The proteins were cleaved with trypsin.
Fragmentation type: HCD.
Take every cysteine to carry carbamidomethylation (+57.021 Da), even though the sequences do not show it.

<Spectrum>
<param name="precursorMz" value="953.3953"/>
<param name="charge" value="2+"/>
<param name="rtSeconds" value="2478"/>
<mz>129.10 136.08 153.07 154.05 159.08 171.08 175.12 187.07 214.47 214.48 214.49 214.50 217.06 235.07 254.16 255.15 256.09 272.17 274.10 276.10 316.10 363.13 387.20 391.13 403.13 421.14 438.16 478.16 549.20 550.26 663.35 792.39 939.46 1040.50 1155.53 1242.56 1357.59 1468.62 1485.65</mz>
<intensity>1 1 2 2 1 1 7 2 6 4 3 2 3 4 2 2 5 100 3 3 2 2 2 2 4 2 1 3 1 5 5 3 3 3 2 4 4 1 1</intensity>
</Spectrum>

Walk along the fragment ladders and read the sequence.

Since the precursor at m/z 953.3953 has charge 2+, its neutral mass is 1904.776 Da.

y ions: C-terminus first, starting mass water plus a proton (19.018):
y1 175.12: +156.10 = R
y2 272.17: +97.05 = P
y3 387.20: +115.03 = D
y4 550.26: +163.06 = Y
y5 663.35: +113.09 = L/I
y6 792.39: +129.04 = E
y7 939.46: +147.07 = F
y8 1040.50: +101.04 = T
y9 1155.53: +115.03 = D
y10 1242.56: +87.03 = S
y11 1357.59: +115.03 = D
y12 1485.65: +128.06 = Q
Last y -> MH+ (whole peptide): 420.13 = a stretch that the mass alone does not identify

b ions, from the N-terminus, starting at a proton (1.007):
b(n) 187.07: +186.06 = a mass that would fit W, or A + D, or E + G
b(n) 274.10: +87.03 = S
b(n) 421.14: +147.04 = M(+15.99)
b(n) 549.20: +128.06 = Q

Reading, N- to C-terminus: [186.06]SM[Oxidation]QDSDTFELYDPR (unresolved stretches are given as masses). Leu and Ile weigh the same, so both are written L.

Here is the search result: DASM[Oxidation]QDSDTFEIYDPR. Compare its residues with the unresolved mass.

186.06 Da is DA, whose residues add up to 186.064.
The peptide's calculated mass is 1904.773 Da.

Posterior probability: 99%
Annotation:
  136.08 Imm-Y
  159.08 a(2)
  175.12 y(1)
  187.07 b(2)
  217.06 int(SM[Oxidation]-18)
  235.07 int(SM[Oxidation])
  254.16 y(2)-18
  255.15 y(2)-17
  256.09 b(3)-18
  272.17 y(2)
  274.10 b(3)
  276.10 int(M[Oxidation]Q)
  363.13 int(SM[Oxidation]Q)
  387.20 y(3)
  391.13 int(M[Oxidation]QD)
  403.13 b(4)-18
  421.14 b(4)
  478.16 int(SM[Oxidation]QD)
  549.20 b(5)
  550.26 y(4)
  663.35 y(5)
  792.39 y(6)
  939.46 y(7)
  1040.50 y(8)
  1155.53 y(9)
  1242.56 y(10)
  1357.59 y(11)
  1468.62 y(12)-17
  1485.65 y(12)